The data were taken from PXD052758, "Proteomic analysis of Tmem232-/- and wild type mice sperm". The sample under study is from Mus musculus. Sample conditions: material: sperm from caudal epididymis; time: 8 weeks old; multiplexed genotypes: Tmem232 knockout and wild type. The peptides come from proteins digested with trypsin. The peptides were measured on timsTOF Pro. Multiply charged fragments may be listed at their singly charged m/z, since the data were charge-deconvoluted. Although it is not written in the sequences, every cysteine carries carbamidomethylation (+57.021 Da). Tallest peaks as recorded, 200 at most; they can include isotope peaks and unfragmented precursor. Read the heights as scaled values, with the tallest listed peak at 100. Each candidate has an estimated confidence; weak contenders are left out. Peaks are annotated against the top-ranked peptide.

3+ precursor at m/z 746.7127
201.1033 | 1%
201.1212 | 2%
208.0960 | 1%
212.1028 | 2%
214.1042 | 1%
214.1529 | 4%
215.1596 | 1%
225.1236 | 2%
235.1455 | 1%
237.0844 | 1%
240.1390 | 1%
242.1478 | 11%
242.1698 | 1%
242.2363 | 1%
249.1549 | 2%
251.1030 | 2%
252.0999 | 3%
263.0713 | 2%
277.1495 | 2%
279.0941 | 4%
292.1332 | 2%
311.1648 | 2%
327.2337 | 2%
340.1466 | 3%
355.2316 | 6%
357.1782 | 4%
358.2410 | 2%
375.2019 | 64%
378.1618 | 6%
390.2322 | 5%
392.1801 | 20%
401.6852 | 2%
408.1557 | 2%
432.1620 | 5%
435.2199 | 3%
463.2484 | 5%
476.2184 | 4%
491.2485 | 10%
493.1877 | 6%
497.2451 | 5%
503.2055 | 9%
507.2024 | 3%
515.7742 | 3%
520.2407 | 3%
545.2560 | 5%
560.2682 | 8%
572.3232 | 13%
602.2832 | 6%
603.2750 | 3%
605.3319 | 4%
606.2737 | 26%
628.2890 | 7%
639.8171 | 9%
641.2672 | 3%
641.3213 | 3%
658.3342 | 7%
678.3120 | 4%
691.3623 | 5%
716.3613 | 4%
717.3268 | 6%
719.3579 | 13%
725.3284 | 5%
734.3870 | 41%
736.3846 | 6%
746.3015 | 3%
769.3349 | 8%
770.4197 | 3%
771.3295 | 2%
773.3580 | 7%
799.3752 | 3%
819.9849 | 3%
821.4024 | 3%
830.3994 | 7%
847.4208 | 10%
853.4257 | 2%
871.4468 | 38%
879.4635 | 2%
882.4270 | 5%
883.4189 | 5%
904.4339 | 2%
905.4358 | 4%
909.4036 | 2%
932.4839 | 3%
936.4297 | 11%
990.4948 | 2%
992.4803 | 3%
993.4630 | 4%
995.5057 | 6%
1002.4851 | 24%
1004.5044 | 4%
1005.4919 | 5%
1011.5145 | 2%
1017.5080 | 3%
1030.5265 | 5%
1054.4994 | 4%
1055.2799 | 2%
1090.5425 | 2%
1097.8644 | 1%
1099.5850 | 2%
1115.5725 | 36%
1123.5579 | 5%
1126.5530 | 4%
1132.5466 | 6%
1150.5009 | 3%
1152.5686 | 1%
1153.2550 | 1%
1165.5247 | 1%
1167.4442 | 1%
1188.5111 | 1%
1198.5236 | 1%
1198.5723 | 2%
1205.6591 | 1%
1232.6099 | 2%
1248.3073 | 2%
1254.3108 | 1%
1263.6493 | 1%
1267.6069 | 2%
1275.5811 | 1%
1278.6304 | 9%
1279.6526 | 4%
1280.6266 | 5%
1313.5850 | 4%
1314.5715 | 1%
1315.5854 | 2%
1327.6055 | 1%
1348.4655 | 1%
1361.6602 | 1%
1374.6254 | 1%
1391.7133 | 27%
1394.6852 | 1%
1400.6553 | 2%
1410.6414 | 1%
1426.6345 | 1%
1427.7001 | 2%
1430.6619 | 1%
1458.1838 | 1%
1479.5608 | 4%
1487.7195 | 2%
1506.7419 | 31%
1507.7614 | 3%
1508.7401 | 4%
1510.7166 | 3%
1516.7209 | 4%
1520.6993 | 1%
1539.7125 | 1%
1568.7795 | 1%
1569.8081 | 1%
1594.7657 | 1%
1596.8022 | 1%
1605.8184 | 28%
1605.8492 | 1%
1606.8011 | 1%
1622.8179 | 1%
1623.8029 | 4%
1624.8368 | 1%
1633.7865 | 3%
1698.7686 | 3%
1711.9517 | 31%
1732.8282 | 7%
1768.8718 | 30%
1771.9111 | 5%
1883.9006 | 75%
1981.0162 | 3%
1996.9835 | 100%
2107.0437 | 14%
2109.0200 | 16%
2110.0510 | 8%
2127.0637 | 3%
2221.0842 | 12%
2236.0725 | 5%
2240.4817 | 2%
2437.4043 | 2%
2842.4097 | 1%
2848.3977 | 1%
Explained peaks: y3 +PMK 375.2019, y6 +YPV 734.3870, y7 +H 871.4468, y8 +M 1002.4851, y9 +I 1115.5725, y10 +Y 1278.6304, y10++ 639.8171, y11 +L 1391.7133, y12 +D 1506.7419, y13 +V 1605.8184, y14 +Y 1768.8718, y15 +D 1883.9006, y16 +L 1996.9835, b2 +LQ 242.1478, b3 +L 355.2316, b7 847.4208, b9 +LY 1123.5579, y17-H2O 2107.0437, y17-NH3++ 1054.4994, b2-NH3 225.1236, b7-NH3 830.3994, b12-NH3 1487.7195, a2 214.1529, a3 327.2337, DY-CO internal 251.1030, DY internal 279.0941, QLD internal 357.1782, DYV internal 378.1618, LDY internal 392.1801, LDYV internal 491.2485, DYVD internal 493.1877, HYPV internal 497.2451, QLDY internal 520.2407
Best hit: LQLDYVDLYIMHYPVPMK (confidence 99%)
Modified residues: none
Molecular formula: C106H160N22O27S2
Mass error: -4.6 ppm
Explained intensity: 56%
Backbone bonds with an ion: 12 of 17
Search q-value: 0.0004
Taxon: Mus musculus
Order not shown by the fragments: L1-Q2, Y13-V15, P16-K18